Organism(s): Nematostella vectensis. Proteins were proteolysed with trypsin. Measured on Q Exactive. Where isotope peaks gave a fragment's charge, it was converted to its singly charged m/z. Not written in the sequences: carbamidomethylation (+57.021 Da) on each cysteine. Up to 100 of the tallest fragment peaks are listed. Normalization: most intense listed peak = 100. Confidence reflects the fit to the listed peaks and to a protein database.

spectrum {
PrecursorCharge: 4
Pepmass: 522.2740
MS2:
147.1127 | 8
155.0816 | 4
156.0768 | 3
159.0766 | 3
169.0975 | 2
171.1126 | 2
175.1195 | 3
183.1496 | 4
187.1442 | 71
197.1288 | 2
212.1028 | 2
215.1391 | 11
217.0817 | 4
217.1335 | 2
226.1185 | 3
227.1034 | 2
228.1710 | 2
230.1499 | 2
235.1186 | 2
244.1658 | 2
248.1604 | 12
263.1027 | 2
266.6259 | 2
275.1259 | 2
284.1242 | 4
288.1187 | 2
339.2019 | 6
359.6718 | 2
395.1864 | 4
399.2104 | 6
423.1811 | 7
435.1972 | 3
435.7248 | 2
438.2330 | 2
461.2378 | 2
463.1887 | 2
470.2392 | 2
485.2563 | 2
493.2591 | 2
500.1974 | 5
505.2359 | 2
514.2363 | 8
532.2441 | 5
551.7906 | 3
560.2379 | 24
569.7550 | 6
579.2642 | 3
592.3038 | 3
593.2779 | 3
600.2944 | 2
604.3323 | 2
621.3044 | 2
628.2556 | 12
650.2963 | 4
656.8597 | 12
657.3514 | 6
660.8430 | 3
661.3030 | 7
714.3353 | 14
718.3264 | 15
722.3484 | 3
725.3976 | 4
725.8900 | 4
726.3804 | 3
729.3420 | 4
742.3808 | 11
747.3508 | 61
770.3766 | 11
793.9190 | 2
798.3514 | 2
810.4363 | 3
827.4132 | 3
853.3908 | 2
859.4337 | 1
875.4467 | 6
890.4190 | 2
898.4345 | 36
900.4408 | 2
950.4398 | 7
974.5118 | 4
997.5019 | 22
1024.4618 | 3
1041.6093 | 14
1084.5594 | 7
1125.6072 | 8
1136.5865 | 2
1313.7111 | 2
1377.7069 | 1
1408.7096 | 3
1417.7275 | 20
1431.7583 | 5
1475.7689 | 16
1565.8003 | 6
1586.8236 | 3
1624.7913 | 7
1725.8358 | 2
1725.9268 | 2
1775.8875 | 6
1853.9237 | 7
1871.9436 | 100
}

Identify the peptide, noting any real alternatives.
TLPGMHHPIQVKPADSETK
Estimated probability: 0.99

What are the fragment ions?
{"y_1": 147.11, "y_2": 248.16, "y_5": 579.26, "y_6": 650.30, "y_7": 747.35, "y_8": 875.45, "y_9": 974.51, "y_10++": 551.79, "y_12++": 656.86, "y_14": 1586.82, "y_14++": 793.92, "y_15++": 859.43, "y_16+++": 592.30, "y_17": 1871.94, "b_2": 215.14, "y_2-H2O": 230.15, "y_7-H2O": 729.34, "y_10-H2O": 1084.56, "y_13-H2O": 1431.76, "y_17-H2O": 1853.92, "b_2-H2O": 197.13, "a_2": 187.14, "internal PG": 155.08, "internal PA": 169.10, "internal SE": 217.08, "internal VK": 228.17, "internal HP": 235.12, "internal HH": 275.13, "internal PAD": 284.12, "internal PIQ": 339.20, "internal PGMH": 423.18, "internal GMHH": 463.19, "internal PADSE": 500.20, "internal PGMHH": 560.24}

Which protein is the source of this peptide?
RRM domain-containing protein (NEMVEDRAFT_v1g140278, A7T0E1), residues 86 to 104.

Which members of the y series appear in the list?
y1, y2, y5, y6, y7, y8, y9, y10, y12, y14, y15, y16 and y17.

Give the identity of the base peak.
m/z: 1871.9436 | Ion: y_17 | Description: the last 17 residues (PGMHHPIQVKPADSETK), charge 1+

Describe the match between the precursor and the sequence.
Error -0.4 ppm vs. calculated m/z 522.2742.